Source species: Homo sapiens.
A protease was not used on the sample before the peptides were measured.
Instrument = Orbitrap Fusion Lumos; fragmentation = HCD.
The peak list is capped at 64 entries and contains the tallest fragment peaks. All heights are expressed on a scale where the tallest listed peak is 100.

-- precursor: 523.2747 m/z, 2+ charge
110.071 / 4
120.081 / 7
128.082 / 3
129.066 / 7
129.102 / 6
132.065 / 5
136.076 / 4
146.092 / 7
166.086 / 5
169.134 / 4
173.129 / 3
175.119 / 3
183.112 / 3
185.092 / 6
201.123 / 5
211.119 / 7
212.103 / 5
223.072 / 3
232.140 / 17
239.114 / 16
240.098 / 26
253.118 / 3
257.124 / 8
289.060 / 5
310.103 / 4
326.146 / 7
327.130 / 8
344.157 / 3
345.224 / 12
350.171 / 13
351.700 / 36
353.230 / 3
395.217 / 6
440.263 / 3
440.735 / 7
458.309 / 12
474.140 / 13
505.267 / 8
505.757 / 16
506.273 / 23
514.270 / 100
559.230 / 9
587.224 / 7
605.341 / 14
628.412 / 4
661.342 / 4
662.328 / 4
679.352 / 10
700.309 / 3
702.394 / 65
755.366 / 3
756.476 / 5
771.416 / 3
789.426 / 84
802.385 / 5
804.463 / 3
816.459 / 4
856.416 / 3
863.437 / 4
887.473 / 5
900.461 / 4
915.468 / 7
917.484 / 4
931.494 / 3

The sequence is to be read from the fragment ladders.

The precursor appears at m/z 523.2747 with charge 2+; its neutral mass is 1044.535 Da.

Stepping through the y ions from the C-terminus, beginning from water plus a proton (19.018):
y1 166.086: +147.068 = F
y2 253.118: +87.032 = S
y3 350.171: +97.053 = P
y4 506.273: +156.102 = R
y5 605.341: +99.068 = V
y6 702.394: +97.053 = P
y7 789.426: +87.032 = S
y8 917.484: +128.058 = Q
What remains between the final y ion and the whole peptide (MH+)? 128.06 = Q

The b ladder begins at 1.007 (a proton) and is read from the N-terminus:
b2 257.124: +256.117 = perhaps Q + Q
b3 344.157: +87.033 = S

The peptide QQSPVRPSF is the match, with a theoretical mass of 1044.535 Da.

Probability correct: 0.99
Explained peaks:
120.08: imm. F
166.09: y(1)
185.09: int(SP)
239.11: b(2)-H2O
240.10: b(2)-NH3
253.12: y(2)
257.12: b(2)
326.15: b(3)-H2O
327.13: b(3)-NH3
344.16: b(3)
350.17: y(3)
351.70: y(6)^2
353.23: int(PVR)
395.22: y(7)^2
440.26: int(SPVR)
440.74: b(8)^2
506.27: y(4)
514.27: precursor-H2O^2
605.34: y(5)
679.35: b(6)-NH3
702.39: y(6)
771.42: y(7)-H2O
789.43: y(7)
863.44: b(8)-NH3
900.46: y(8)-NH3
917.48: y(8)